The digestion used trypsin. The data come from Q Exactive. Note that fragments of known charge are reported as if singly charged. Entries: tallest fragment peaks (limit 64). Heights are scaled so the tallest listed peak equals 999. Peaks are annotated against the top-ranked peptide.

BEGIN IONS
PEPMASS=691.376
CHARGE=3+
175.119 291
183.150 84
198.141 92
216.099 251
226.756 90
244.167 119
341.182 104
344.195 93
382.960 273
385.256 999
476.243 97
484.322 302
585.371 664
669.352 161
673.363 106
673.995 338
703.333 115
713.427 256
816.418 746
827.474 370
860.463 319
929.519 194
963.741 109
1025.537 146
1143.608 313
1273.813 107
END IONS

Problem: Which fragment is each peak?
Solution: y1 = 175.12; y3 = 385.26; y4 = 484.32; y5 = 585.37; y6 = 713.43; y7 = 827.47; y10 = 1143.61; b7 = 669.35; b8 = 816.42; b9 = 929.52; y9-NH3 = 1025.54; a2 = 183.15; internal TN = 216.10; internal PSGV = 341.18

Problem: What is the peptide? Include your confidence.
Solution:
#1 IPSGVTNFITNTNQTVPLR: 99%

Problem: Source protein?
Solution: Vicilin-like seed storage protein At3g22640 (PAP85, Q9LUJ7), residues 156 to 174 (other genes whose proteins hold it: 2).

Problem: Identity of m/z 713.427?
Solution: m/z 713.427 corresponds to y6, i.e. the last 6 residues (QTVPLR), charge 1+.

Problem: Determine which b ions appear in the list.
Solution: b7, b8 and b9.